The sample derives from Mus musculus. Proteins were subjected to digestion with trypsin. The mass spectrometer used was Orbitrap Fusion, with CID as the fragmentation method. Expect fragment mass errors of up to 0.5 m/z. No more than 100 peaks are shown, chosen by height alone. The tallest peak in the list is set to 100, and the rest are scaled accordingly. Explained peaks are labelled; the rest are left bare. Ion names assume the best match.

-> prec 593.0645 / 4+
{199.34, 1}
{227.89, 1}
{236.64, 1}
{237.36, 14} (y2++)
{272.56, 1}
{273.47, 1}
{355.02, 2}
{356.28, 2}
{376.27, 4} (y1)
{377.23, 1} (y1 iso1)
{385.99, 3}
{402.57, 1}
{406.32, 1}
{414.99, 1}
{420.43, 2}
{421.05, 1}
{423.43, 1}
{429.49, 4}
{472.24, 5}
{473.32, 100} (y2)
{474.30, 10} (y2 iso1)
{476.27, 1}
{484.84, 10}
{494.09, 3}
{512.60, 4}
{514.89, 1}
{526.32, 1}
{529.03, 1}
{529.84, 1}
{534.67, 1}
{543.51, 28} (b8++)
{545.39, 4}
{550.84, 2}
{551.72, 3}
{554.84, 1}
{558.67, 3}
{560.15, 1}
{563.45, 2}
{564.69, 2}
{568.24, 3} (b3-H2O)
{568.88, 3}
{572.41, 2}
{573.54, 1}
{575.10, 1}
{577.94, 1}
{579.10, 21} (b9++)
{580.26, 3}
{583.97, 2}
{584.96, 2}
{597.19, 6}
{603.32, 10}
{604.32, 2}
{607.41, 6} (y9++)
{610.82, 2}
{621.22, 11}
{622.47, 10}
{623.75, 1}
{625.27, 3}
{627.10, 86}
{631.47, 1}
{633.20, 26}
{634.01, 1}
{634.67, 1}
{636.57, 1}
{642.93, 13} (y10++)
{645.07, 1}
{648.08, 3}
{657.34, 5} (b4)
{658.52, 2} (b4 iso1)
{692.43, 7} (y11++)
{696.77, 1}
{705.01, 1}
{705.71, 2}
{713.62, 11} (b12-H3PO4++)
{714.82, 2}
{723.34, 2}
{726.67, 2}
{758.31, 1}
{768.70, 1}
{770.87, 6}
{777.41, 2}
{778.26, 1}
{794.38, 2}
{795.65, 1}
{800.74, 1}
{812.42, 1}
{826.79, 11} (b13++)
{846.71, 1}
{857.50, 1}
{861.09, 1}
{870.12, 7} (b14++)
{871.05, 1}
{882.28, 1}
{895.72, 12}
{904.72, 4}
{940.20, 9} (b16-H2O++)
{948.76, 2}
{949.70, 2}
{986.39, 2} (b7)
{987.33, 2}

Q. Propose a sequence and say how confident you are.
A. [TMT6plex]-VEQALSEVASS[Phospho]LQSSAPK[TMT6plex] [0.85]; else [TMT6plex]-VEQALSEVAS[Phospho]SLQSSAPK[TMT6plex] [0.05]; else [TMT6plex]-VEQALSEVASSLQS[Phospho]SAPK[TMT6plex] [0.05]
These differ only in where the modification sits.

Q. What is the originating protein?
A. Tetratricopeptide repeat protein 7B (Ttc7b, E9Q6P5), residues 668 to 685.